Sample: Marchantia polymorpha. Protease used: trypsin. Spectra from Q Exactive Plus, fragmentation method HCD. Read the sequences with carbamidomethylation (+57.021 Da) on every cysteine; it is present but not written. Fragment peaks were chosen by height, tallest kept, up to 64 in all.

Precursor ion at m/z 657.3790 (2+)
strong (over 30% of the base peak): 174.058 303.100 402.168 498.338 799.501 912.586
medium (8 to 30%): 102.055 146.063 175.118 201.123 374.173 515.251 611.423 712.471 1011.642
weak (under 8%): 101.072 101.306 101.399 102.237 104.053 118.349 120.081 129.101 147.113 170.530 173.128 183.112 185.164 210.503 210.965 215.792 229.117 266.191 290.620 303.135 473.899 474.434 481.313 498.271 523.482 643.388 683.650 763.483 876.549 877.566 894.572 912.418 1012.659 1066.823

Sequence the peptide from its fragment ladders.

Taking the precursor at m/z 657.3790 with its charge of 2+, we get a neutral mass of 1312.743 Da.

The y-ion series, read from the C-terminus, with a start of 19.018 (water plus a proton):
y1 175.118: +156.100 = R
y 498.338: +323.220 = unidentified residues
y 611.423: +113.085 = L/I
y 712.471: +101.048 = T
y 799.501: +87.030 = S
y 912.586: +113.085 = L/I
Last y ion to MH+: 401.16 = unidentified residues

We read the b series from the N-terminus, starting from a proton (1.007):
b1 174.058: +173.051 = M with the terminal +42.01
b2 303.100: +129.042 = E
b3 402.168: +99.068 = V
b4 515.251: +113.083 = L/I

From these steps alone: (+42.01)-MEVLSTL{323.220}R. L stands for leucine or isoleucine, which have the same mass.

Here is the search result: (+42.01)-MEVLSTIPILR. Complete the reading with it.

323.220 Da is PIL, whose residues add up to 323.221.
Peptide mass: 1312.742 Da (calculated).

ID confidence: 99%
Interpreted peaks: b2 (303.100), y7 (799.501), y8 (912.586), b3 (402.168), y4 (498.338), b1 (174.058), y6 (712.471), immonium E (102.055), b4 (515.251), a3 (374.173), y5 (611.423), a1 (146.063), int(LS) (201.123), y1 (175.118), int(EV) (229.117), int(LS-18) (183.112), y4-17 (481.313), y8-18 (894.572), immonium M (104.053), int(LS-28) (173.128)